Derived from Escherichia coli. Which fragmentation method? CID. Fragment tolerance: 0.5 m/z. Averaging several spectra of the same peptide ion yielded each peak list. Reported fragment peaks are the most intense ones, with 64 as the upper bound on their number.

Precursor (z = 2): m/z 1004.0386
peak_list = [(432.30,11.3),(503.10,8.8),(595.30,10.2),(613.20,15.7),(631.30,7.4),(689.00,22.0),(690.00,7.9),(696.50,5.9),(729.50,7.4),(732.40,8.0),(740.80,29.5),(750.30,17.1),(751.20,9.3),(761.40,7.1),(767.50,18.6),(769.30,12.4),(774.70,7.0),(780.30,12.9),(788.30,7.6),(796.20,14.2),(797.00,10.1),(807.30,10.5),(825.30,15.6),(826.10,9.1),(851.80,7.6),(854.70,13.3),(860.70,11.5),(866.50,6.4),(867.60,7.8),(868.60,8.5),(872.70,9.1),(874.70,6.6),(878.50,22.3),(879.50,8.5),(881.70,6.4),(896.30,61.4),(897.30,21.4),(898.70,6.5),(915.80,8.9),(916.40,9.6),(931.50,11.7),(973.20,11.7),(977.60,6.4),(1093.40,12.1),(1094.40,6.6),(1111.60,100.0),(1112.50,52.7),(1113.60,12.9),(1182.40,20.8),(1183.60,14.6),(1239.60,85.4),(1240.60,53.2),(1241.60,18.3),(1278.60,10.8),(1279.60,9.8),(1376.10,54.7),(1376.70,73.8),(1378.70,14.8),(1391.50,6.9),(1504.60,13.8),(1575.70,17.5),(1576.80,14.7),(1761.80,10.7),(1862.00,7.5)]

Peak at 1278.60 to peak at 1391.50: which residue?
A gap of 112.90 fits leucine or isoleucine (L/I), residue mass 113.08.

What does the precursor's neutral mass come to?
Taking the proton mass 1.00728 off the m/z and then multiplying by 2 gives 2006.063 Da.

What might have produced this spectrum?
TWETIHGAPVGELLAWVK
Confidence: 99%

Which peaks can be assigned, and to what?
432.30 -> y3, 503.10 -> y4, 613.20 -> b5-H2O, 631.30 -> b5, 689.00 -> y13++, 696.50 -> b13++, 729.50 -> y6, 750.30 -> b6-H2O, 751.20 -> b6-H2O 13C, 788.30 -> b15++, 796.20 -> y15++, 807.30 -> b7-H2O, 825.30 -> b7, 860.70 -> y16++, 896.30 -> b8, 897.30 -> b8 13C, 1111.60 -> y10, 1112.50 -> y10 13C, 1239.60 -> y12, 1240.60 -> y12 13C, 1278.60 -> b12, 1279.60 -> b12 13C, 1376.70 -> y13, 1391.50 -> b13, 1504.60 -> b14, 1575.70 -> b15, 1576.80 -> b15 13C, 1761.80 -> b16

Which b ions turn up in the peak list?
b5, b7, b8, b12, b13, b14, b15 and b16.